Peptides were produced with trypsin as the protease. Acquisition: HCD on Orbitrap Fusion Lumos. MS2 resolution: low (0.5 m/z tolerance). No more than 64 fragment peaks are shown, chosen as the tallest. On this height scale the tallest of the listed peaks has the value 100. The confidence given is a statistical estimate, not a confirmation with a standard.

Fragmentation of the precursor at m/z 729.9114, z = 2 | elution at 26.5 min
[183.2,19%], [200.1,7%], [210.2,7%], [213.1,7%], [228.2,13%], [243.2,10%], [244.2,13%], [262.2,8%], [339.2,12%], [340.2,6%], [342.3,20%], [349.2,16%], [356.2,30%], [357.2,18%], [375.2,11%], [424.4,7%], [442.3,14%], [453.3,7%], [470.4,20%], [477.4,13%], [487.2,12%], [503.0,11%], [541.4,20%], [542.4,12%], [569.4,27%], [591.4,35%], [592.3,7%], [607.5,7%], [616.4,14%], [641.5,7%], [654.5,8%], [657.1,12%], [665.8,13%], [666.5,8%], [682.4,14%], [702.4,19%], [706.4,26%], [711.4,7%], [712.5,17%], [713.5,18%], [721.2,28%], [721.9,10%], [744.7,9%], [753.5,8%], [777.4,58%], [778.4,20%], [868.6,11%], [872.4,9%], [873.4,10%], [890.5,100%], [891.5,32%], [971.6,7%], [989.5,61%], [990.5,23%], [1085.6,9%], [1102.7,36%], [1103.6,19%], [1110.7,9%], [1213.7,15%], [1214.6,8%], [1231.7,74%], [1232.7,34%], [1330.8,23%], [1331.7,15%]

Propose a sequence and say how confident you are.
KVELVIADNKSDK
Est. probability: 99%

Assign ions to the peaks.
200.1,a2
210.2,b2-18
228.2,b2
244.2,y2-18
262.2,y2
339.2,b3-18
349.2,y3
357.2,b3
442.3,a4
453.3,b4-17
470.4,b4
477.4,y4
541.4,a5
569.4,b5
591.4,y5
592.3,y5 13C
607.5,y11-18^2
616.4,y11^2
654.5,a6
657.1,b12^2 or y12-18^2
682.4,b6
706.4,y6
721.2,precursor-18^2
753.5,b7
777.4,y7
778.4,y7 13C
868.6,b8
890.5,y8
891.5,y8 13C
971.6,y9-18
989.5,y9
990.5,y9 13C
1085.6,y10-17
1102.7,y10
1103.6,y10 13C
1110.7,b10
1213.7,y11-18
1214.6,y11-18 13C
1231.7,y11
1232.7,y11 13C
1330.8,y12
1331.7,y12 13C

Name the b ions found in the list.
b2, b3, b4, b5, b6, b7, b8 and b10.

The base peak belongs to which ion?
The signal at m/z 890.5 corresponds to y8, namely the last 8 residues (IADNKSDK), charge 1+.

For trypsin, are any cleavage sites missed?
2, located after K1 and K10.

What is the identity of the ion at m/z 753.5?
The ion observed at m/z 753.5 is b7. It represents the first 7 residues (KVELVIA), charge 1+.